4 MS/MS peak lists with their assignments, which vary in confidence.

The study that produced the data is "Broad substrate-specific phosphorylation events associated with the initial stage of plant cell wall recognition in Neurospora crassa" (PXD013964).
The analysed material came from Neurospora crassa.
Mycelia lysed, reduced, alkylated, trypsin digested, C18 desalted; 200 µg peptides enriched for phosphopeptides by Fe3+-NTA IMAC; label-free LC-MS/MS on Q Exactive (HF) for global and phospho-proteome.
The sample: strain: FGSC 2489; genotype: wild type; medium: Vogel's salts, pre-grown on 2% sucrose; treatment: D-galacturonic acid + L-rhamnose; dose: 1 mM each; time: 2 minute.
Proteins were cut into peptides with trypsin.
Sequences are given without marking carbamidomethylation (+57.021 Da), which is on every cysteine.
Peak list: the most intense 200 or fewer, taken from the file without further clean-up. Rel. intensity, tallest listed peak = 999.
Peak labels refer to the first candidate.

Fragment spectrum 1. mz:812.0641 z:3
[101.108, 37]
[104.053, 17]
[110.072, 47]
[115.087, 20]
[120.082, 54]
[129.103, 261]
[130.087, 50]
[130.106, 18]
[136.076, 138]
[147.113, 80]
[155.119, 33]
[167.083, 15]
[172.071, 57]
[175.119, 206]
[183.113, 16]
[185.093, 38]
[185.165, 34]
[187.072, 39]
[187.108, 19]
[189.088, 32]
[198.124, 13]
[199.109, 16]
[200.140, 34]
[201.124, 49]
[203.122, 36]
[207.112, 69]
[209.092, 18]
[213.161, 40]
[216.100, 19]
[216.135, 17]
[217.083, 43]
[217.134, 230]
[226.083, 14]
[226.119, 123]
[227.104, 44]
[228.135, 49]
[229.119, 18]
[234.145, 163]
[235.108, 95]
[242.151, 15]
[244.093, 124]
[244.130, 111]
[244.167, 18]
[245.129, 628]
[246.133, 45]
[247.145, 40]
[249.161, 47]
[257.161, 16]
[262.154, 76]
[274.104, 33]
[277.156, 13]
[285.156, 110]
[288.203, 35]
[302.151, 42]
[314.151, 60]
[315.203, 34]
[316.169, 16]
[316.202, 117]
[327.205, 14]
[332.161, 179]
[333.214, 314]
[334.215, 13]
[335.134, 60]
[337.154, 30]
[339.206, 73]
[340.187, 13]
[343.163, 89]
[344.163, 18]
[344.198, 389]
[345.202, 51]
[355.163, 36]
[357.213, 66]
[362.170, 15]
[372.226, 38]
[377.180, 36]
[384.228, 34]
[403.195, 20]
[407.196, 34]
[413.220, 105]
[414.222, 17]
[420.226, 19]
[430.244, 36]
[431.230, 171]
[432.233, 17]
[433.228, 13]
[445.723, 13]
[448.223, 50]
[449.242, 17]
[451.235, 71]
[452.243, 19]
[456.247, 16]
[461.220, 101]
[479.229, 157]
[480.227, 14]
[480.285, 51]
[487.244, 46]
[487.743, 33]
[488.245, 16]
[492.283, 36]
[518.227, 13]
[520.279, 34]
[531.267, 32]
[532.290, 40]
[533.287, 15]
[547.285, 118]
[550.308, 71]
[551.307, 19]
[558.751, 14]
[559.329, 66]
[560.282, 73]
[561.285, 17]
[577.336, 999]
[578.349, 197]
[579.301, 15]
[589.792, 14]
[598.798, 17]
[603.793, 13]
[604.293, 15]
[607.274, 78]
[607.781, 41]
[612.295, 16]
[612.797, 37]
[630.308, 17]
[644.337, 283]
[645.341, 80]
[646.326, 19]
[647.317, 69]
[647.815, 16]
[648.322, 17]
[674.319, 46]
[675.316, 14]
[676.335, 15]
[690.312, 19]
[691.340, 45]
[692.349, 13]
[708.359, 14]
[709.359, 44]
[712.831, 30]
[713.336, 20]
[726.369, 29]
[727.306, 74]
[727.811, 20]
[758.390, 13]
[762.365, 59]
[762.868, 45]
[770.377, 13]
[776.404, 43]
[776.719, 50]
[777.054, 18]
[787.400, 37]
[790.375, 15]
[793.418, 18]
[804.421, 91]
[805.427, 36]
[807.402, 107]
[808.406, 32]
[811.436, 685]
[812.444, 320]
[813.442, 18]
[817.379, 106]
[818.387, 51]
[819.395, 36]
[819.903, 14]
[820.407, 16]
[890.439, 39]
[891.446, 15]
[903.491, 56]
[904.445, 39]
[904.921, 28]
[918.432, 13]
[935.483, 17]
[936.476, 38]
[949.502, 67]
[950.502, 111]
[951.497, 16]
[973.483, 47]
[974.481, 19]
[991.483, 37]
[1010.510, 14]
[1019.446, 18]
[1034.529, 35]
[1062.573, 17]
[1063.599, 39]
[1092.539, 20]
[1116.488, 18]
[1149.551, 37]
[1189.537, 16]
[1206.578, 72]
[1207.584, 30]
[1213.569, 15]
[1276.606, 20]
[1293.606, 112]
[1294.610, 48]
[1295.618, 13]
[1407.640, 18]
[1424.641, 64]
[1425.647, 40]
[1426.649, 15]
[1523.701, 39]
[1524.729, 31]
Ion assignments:
101.108,a1
110.072,imm H
120.082,imm F
136.076,imm Y
175.119,y1
244.130,y4^2+
558.751,y11^2+
607.274,y12^2+
607.781,y12^2+ isotope
817.379,y8
818.387,y8 isotope
819.395,y8 2nd isotope
1010.510,b8
1019.446,y10
1116.488,y11
Sequences that fit:
1) KYHYLFSAPLPPSDGSDASQPR picked at isotope +1, probability 0.30
2) QAATM(+15.99)AQALDAIDRSLQNSSQAK, probability 0.10
3) something else, probability 0.60
Another sequence also explains some of the peaks.

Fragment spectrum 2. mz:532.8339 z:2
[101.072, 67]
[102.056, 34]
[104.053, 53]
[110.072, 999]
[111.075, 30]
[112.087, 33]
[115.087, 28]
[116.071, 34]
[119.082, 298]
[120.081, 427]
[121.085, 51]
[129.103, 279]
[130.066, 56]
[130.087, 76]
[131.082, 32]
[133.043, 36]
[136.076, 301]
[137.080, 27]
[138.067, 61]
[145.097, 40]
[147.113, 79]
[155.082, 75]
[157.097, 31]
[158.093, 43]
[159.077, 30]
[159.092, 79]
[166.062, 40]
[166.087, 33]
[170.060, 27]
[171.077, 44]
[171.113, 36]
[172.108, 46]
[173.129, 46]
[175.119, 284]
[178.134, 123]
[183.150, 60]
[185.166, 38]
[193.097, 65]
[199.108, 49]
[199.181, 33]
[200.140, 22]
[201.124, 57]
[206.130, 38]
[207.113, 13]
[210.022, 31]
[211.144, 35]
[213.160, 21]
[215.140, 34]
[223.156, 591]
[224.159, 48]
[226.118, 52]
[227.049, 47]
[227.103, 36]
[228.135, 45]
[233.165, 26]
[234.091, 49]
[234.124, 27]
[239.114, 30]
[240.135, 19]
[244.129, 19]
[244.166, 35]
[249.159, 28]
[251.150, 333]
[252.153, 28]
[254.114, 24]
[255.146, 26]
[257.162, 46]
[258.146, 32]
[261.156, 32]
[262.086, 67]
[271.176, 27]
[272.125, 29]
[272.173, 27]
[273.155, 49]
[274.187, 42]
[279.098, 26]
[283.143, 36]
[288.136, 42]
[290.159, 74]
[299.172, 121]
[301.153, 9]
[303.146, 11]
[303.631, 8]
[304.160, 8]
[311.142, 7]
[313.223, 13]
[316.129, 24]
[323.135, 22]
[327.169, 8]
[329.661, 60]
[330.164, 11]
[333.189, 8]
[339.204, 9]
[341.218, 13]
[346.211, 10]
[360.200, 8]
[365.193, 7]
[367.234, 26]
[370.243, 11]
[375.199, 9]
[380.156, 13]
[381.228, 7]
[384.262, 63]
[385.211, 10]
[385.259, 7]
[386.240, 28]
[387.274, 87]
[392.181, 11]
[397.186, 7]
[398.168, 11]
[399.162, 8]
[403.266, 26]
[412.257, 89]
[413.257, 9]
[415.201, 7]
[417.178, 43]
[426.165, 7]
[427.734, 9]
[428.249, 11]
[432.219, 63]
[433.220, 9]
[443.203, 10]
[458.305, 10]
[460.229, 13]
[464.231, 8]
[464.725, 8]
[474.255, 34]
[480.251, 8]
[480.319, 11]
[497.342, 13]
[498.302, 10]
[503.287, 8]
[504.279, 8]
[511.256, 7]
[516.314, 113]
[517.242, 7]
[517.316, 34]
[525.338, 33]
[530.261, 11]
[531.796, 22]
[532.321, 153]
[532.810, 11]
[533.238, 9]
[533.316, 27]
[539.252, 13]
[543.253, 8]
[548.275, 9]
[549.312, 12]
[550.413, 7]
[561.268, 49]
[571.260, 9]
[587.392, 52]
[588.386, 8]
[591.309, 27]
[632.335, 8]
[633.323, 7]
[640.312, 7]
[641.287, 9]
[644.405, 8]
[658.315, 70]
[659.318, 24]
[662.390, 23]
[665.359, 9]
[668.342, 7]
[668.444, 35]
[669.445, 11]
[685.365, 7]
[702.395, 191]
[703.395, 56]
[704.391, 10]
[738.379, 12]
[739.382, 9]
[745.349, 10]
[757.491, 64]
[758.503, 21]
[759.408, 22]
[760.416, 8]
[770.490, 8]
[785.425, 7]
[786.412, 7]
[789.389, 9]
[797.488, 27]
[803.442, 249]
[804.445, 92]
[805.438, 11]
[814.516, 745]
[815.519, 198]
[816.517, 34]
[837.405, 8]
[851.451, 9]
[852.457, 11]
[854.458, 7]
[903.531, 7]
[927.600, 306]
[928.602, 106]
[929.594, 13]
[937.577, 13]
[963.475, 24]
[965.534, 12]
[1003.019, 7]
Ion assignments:
110.072,imm H
111.075,imm H isotope
172.108,y1-NH3
223.156,a2
224.159,a2 isotope
228.135,internal LGG
251.150,b2
252.153,b2 isotope
272.173,y2-H2O
273.155,y2-NH3
290.159,b3-H2O
299.172,internal GGLA
341.218,internal LGGL
365.193,b4
370.243,y7-H2O^2+
385.259,y3-H2O
386.240,y3-NH3
403.266,y3
549.312,b6
587.392,y5
662.390,b7
757.491,y7
797.488,y8-NH3
814.516,y8
815.519,y8 isotope
816.517,y8 2nd isotope
927.600,y9
928.602,y9 isotope
Sequences that fit:
1) HLGGLAIITR(+14.02), probability 0.30
2) something else, probability 0.70

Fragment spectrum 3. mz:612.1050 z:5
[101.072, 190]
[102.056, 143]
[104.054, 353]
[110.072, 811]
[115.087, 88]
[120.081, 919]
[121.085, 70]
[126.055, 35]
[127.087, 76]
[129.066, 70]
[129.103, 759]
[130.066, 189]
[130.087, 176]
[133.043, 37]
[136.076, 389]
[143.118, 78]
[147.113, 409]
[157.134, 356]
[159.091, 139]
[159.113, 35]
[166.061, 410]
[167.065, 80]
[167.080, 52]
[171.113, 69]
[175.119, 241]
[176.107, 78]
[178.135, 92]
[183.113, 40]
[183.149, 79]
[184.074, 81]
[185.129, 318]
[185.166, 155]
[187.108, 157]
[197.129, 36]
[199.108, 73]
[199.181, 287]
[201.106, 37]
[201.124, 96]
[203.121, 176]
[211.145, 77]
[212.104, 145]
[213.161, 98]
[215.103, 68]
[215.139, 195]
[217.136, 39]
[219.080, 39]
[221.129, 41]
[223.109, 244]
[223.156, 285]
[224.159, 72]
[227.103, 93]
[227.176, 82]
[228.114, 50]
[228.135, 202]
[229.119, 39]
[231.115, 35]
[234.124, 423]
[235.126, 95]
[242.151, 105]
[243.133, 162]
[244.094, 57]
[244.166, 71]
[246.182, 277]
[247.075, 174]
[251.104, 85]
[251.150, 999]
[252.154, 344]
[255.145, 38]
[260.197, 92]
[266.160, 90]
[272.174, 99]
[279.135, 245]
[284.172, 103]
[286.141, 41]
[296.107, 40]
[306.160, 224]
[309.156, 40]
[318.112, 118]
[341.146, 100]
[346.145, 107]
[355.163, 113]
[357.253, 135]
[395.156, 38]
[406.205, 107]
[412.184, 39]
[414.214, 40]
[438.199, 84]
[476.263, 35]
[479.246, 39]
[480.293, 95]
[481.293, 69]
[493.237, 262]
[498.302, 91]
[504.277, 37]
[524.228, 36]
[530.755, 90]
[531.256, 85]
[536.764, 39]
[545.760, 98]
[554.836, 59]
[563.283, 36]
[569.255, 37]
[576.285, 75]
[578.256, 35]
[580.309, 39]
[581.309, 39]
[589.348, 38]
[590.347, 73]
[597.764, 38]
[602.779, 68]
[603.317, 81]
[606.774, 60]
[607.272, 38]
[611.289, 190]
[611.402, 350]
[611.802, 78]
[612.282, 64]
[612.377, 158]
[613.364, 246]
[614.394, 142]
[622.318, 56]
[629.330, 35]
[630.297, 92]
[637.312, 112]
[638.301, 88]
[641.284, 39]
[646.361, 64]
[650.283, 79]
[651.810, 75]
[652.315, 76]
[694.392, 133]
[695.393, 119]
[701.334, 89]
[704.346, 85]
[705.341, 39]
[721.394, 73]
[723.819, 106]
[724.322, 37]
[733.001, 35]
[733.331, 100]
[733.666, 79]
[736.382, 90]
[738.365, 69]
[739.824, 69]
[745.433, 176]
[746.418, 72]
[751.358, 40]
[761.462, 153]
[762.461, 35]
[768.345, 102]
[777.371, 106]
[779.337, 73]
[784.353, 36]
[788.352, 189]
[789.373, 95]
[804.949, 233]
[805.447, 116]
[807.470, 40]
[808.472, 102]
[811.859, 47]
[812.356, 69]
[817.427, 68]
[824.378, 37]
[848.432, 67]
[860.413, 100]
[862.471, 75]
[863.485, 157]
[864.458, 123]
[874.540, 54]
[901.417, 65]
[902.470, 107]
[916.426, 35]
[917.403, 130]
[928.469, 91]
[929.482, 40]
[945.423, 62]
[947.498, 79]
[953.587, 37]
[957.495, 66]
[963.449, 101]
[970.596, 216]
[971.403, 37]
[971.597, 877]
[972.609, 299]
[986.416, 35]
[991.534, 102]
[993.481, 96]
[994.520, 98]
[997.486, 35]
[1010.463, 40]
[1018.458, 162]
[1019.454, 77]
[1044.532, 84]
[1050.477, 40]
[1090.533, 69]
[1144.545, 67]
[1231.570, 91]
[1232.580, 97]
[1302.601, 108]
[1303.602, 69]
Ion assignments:
101.072,imm Q
102.056,imm E
110.072,imm H
120.081,imm F
121.085,imm F isotope
175.119,y1
406.205,y4
493.237,y5
504.277,b4
569.255,y11-H2O^2+
578.256,y11^2+
597.764,y12-H2O^2+
606.774,y12^2+
607.272,y12^2+ isotope
630.297,y6
641.284,y13-H2O^2+
650.283,y13^2+
701.334,y7
723.819,y14^2+
724.322,y14^2+ isotope
733.001,y21^3+
733.331,y21^3+ isotope
733.666,y21^3+ 2nd isotope
745.433,b6
779.337,y15-H2O^2+
788.352,y8
804.949,b14^2+
805.447,b14^2+ isotope
917.403,y9
1018.458,y10
1019.454,y10 isotope
1050.477,y20^2+
Sequences that fit:
1) FKEVLQLPPNEALEFSGHTESAHSGSSR picked at isotope +2, probability 0.85
2) FKEVLQLPPN(+0.98)EALEFSGHTESAHSGSSR picked at isotope +1, probability 0.05
Deamidation and a 13C precursor both add about 1 Da.

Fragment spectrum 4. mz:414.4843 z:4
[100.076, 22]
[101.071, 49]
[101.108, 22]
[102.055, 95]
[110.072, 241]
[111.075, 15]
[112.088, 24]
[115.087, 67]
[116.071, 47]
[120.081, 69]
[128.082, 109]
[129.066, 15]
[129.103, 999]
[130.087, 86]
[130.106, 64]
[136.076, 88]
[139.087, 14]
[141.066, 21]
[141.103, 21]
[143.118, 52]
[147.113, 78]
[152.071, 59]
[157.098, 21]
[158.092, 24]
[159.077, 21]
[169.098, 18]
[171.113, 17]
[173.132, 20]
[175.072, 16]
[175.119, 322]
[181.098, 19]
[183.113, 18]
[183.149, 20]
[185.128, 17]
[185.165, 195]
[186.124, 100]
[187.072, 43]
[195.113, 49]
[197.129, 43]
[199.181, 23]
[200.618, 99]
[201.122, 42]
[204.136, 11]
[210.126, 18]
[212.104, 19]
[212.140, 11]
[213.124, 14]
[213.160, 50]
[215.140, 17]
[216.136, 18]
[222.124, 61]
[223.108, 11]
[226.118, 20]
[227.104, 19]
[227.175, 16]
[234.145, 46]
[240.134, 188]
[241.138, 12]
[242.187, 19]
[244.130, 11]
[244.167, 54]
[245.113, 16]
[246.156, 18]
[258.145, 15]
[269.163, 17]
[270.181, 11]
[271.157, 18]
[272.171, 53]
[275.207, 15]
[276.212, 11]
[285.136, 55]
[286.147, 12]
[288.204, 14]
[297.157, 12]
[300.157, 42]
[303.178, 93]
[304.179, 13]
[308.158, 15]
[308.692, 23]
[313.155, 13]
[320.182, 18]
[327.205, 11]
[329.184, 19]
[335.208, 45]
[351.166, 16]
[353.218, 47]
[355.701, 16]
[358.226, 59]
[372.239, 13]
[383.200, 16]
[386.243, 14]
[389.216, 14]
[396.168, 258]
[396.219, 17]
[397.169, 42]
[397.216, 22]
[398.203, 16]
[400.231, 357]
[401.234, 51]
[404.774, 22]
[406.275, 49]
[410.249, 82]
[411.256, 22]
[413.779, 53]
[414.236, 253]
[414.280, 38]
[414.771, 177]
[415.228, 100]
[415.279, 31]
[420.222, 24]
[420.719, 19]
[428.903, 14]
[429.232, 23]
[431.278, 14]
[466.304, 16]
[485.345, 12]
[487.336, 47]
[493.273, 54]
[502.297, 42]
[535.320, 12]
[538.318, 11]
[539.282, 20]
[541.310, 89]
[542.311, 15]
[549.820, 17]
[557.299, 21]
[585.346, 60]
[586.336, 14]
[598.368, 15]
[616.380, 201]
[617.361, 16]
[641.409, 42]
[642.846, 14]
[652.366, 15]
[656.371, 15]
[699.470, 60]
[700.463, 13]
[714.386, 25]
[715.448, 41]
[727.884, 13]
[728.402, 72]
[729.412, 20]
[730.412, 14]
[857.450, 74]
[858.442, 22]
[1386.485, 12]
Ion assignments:
101.071,imm Q
101.108,imm K
102.055,a1
112.088,imm R-NH3
158.092,y1-NH3
175.119,y1
200.618,y3^2+
201.122,y3^2+ isotope
240.134,b2-H2O
241.138,b2-H2O isotope
258.145,b2
286.147,y2-NH3
300.157,internal LGE
303.178,y2
304.179,y2 isotope
329.184,y8^3+
353.218,b3-H2O
355.701,y6-H2O^2+
383.200,y3-NH3
400.231,y3
401.234,y3 isotope
420.222,y7-H2O^2+
428.903,y11^3+
429.232,y7^2+
493.273,y8^2+
539.282,b5-H2O
541.310,y9-NH3^2+
549.820,y9^2+
557.299,b5
585.346,y5
642.846,y11^2+
652.366,b6-H2O
728.402,y6
729.412,y6 isotope
730.412,y6 2nd isotope
857.450,y7
Sequences that fit:
1) EKLGEIKEE(+14.02)GKPQR, probability 0.55
2) EKLGEIKE(+14.02)EGKPQR, probability 0.35
The site of the modification is ambiguous.